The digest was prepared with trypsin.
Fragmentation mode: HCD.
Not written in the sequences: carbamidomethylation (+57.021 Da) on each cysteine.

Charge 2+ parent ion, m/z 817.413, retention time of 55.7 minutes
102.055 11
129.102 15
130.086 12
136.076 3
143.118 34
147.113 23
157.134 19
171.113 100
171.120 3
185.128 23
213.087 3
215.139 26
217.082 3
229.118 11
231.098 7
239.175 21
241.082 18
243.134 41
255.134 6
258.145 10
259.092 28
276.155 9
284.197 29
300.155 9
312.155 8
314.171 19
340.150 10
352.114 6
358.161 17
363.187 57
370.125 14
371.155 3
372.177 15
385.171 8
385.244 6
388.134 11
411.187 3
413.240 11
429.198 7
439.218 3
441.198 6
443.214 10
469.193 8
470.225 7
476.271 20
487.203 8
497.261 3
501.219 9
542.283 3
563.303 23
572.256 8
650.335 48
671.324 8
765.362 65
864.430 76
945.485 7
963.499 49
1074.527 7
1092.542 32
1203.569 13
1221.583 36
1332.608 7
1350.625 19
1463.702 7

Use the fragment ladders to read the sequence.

Precursor m/z 817.413, charge 2+, neutral mass 1632.811 Da.

y ions, from the C-terminus, starting at water plus a proton (19.018):
y1 147.113: +128.095 = K
y2 276.155: +129.042 = E
y3 363.187: +87.032 = S
y4 476.271: +113.084 = L/I
y5 563.303: +87.032 = S
y6 650.335: +87.032 = S
y7 765.362: +115.027 = D
y8 864.430: +99.068 = V
y9 963.499: +99.069 = V
y10 1092.542: +129.043 = E
y11 1221.583: +129.041 = E
y12 1350.625: +129.042 = E
y13 1463.702: +113.077 = L/I
Beyond the last y ion, up to the whole peptide (MH+): 170.12 = a gap that fits A + V, or G + L/I (order open)

Beginning at a proton (1.007), read the b ions from the N-terminus:
b2 171.113: +170.106 = a gap that fits A + V, or G + L/I (order open)
b3 284.197: +113.084 = L/I
b4 413.240: +129.043 = E
b5 542.283: +129.043 = E
b6 671.324: +129.041 = E

The steps fix [170.106 Da]LEEEVVDSSLSEK, where a mass stands for residues that they leave open. L stands for leucine or isoleucine, which have the same mass.

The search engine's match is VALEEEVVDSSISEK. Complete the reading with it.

VA accounts for the 170.106 gap (calc. 170.106).
Total: 1632.809 Da calculated, 1632.811 Da from the precursor.

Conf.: firm, 99%
Peak annotations: 147.11 y1 +K | 276.16 y2 +E | 363.19 y3 +S | 476.27 y4 +I | 563.30 y5 +S | 650.34 y6 +S | 765.36 y7 +D | 864.43 y8 +V | 963.50 y9 +V | 1092.54 y10 +E | 1221.58 y11 +E | 1350.63 y12 +E | 1463.70 y13 +L | 171.11 b2 +VA | 284.20 b3 +L | 413.24 b4 +E | 542.28 b5 +E | 671.32 b6 +E | 129.10 y1-H2O | 130.09 y1-NH3 | 258.15 y2-H2O | 945.49 y9-H2O | 1074.53 y10-H2O | 1203.57 y11-H2O | 1332.61 y12-H2O | 143.12 a2 | 385.24 a4 | 157.13 int(AL-CO) | 185.13 int(AL) | 215.14 int(LE-CO) | 217.08 int(SE) | 229.12 int(EV) | 231.10 int(EE-CO) | 241.08 int(EE-H2O) | 243.13 int(LE) | 259.09 int(EE) | 314.17 int(ALE) | 340.15 int(EEV-H2O) | 358.16 int(EEV) | 370.13 int(EEE-H2O) | 372.18 int(LEE) | 388.13 int(EEE) | 443.21 int(ALEE) | 487.20 int(EEEV) | 501.22 int(LEEE) | 102.06 imm E